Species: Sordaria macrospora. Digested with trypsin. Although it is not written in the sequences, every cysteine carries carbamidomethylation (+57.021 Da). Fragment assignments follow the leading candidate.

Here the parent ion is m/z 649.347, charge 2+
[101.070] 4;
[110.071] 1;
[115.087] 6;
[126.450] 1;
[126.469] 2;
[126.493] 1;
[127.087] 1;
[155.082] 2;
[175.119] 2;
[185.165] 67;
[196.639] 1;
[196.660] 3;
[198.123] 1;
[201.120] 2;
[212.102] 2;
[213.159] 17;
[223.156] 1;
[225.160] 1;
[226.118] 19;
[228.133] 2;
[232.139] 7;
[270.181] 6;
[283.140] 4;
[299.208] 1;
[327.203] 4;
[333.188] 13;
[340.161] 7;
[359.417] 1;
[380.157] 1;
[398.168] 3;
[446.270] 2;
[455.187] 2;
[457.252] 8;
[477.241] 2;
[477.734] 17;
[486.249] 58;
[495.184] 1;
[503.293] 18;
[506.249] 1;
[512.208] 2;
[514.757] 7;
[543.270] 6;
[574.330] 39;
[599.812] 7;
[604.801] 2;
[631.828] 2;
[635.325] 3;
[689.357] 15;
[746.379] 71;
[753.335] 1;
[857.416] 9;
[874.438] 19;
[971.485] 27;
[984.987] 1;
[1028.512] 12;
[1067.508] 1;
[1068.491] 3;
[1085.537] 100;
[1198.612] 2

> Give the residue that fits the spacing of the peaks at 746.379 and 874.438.
The two peaks differ by 128.059; this matches glutamine (Q), residue mass 128.059.

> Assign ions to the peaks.
- 175.12: y(1) +R
- 232.14: y(2) +G
- 333.19: y(3) +T
- 446.27: y(4) +L
- 503.29: y(5) +G
- 574.33: y(6) +A
- 689.36: y(7) +D
- 746.38: y(8) +G
- 874.44: y(9) +Q
- 971.49: y(10) +P
- 486.25: y(10)^2
- 1028.51: y(11) +G
- 514.76: y(11)^2
- 1085.54: y(12) +G
- 543.27: y(12)^2
- 1198.61: y(13) +I
- 599.81: y(13)^2
- 213.16: b(2) +VI
- 270.18: b(3) +G
- 327.20: b(4) +G
- 857.42: y(9)-NH3
- 477.24: y(10)-H2O^2
- 477.73: y(10)-NH3^2
- 506.25: y(11)-NH3^2
- 185.17: a(2)
- 299.21: a(4)
- 127.09: int. GP-CO
- 155.08: int. GP
- 198.12: int. PQ-CO
- 212.10: int. GGP
- 226.12: int. PQ
- 228.13: int. IGG
- 283.14: int. GPQ
- 340.16: int. GGPQ
- 398.17: int. PQGD
- 101.07: immonium Q

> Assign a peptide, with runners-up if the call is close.
VIGGPQGDAGLTGR (0.99)

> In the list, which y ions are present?
y1, y2, y3, y4, y5, y6, y7, y8, y9, y10, y11, y12 and y13.